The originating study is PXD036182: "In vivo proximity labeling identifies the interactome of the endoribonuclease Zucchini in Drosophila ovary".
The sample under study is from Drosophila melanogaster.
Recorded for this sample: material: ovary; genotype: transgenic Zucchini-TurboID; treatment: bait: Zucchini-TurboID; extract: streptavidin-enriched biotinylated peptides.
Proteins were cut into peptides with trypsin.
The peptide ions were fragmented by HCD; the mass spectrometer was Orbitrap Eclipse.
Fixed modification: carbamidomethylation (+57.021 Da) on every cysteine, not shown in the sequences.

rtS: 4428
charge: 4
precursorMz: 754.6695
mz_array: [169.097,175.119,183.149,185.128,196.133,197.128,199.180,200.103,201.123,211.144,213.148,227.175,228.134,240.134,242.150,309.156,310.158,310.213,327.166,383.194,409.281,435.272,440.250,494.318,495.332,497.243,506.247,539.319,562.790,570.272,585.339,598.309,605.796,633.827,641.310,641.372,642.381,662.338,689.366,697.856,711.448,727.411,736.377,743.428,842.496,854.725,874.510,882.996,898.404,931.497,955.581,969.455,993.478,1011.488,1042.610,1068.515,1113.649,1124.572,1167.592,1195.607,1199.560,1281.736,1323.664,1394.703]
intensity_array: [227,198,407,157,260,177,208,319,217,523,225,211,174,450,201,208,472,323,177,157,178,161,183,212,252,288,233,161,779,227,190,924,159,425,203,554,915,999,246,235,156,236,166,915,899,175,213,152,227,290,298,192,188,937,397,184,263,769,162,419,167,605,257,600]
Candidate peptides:
* DGYNHPLTLLAAGAIAGVPAASLVTPADVIK (high)
PTMs: none
Mass error: +1.6 ppm
Backbone bonds with an ion: 14 of 30
Order not shown by the fragments: D1-T8, I15-V18, P19-A20, P26-K31
Assignments: 169.097 is int PA, 183.149 is int PL-CO, 185.128 is int LA, 197.128 is int VP, 199.180 is int LL-CO, 200.103 is int AAG, 201.123 is int SL, 211.144 is int PL, 227.175 is int LL, 228.134 is int AGV, 240.134 is int PAA, 242.150 is int GAI, 327.166 is int PAAS, 383.194 is int PADV, 440.250 is int PAASL, 497.243 is b9-H2O++, 506.247 is b9++, 539.319 is int PAASLV, 562.790 is b10++, 598.309 is b11++, 633.827 is b12++, 641.372 is y13++, 642.381 is y6, 662.338 is b13++, 697.856 is b14++, 743.428 is y7, 842.496 is y8, 898.404 is b8, 955.581 is y9, 993.478 is b9-H2O, 1011.488 is b9, 1042.610 is y10, 1113.649 is y11, 1124.572 is b10, 1195.607 is b11, 1281.736 is y13, 1323.664 is b13, 1394.703 is b14